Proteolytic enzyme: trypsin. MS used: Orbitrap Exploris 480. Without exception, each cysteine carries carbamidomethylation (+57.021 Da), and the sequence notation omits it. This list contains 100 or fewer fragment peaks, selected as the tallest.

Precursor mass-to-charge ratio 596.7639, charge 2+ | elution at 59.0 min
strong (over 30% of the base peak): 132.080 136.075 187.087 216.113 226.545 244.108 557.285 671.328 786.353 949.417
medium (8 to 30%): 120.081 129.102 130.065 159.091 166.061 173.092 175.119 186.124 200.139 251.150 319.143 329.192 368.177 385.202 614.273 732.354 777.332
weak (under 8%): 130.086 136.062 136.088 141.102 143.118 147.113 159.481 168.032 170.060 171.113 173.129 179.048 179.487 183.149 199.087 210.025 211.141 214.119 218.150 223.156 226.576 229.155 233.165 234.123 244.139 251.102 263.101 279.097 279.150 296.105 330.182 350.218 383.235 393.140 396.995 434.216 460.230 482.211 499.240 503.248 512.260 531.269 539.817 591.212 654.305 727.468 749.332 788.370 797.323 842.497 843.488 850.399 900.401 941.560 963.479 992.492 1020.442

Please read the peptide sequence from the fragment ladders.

With m/z 596.7639 and charge 2+, the precursor has a neutral mass of 1191.513 Da.

From the C-terminus, the y series, with water plus one proton (19.018) as its origin:
y2 173.092: +154.074 = tentatively G + P, order unknown
y3 329.192: +156.100 = R
y4 460.230: +131.038 = M
y5 557.285: +97.055 = P
y6 671.328: +114.043 = N
y7 786.353: +115.025 = D
y8 949.417: +163.064 = Y
From the last y ion to the whole peptide (MH+): 243.10 = tentatively D + K, or D + Q, or E + N, or G + W, order unknown

Series: b; read from: N-terminus; start: a proton (1.007):
b2 244.108: +243.101 = tentatively D + Q, or E + N, or G + W, order unknown
b? 1020.442: +776.334 = an unresolved gap
Between the last b ion and the whole peptide (MH+ - H2O): 154.07 = tentatively G + P, order unknown

These singly charged ions give only part of the sequence: <243.101>YDNPMR<154.074>.

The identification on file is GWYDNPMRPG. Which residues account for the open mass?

243.101: GW, 243.101 by calculation
154.074: PG, 154.074 by calculation
Peptide mass: 1191.513 Da (calculated).

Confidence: 0.99
Labelled peaks: 136.08 [Imm-Y] | 159.09 [Imm-W] | 173.09 [y(2)] | 216.11 [a(2)] | 244.11 [b(2)] | 251.10 [YD-CO internal] | 279.10 [YD internal] | 329.19 [y(3)] | 385.20 [PMR internal] | 393.14 [YDN internal] | 460.23 [y(4)] | 499.24 [NPMR internal] | 557.29 [y(5)] | 654.31 [y(6)-NH3] | 671.33 [y(6)] | 786.35 [y(7)] | 949.42 [y(8)] | 1020.44 [b(8)]